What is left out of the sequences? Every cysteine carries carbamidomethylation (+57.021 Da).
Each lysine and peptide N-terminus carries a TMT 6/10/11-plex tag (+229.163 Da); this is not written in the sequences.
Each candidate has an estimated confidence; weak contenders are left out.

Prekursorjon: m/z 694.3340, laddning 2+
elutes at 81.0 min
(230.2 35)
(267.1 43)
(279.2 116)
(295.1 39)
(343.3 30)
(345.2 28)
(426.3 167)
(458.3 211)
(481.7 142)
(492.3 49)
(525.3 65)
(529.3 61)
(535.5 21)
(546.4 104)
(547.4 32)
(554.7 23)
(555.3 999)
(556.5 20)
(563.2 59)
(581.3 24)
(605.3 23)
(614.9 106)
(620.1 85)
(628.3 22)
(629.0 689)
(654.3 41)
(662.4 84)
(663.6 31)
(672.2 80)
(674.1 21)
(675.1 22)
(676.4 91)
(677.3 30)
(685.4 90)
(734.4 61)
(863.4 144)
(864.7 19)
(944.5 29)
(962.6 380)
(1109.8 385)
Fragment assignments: y2 = 279.2, y3 = 426.3, y4 = 525.3, b4 = 605.3, y5 = 654.3, precursor-18(2+) = 685.4, b5 = 734.4, b6 = 863.4, b7-18 = 944.5, b7 = 962.6
Proposed sequence: SSSNEEVM(ox)FL, probability 0.99
PTMs: oxidation on M8 | Chemical formula: C56[13C]4H95N12[15N]O22S | Error: -0.4 ppm | Matched intensity: 24% | Cleavages seen: 5 of 9 | Protein match: Alpha-2-macroglobulin (A2M, P01023) | Location: 94-103 | Measured neutral mass: 1386.653 Da | Cleavage: one end was not made by the enzyme

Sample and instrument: Sample source (organism): Homo sapiens. Sample conditions: material: bronchoalveolar lavage fluid supernatant; mixed groups: active TB pretreatment and end of treatment in one TMT set; extract: albumin and IgG depleted, C18 StageTip fractionated peptides; fraction: fraction 2. Protein cleavage by trypsin. Mass spectrometer: Orbitrap Fusion Lumos. Fragmentation method: CID. Expect fragment mass errors of up to 0.5 m/z.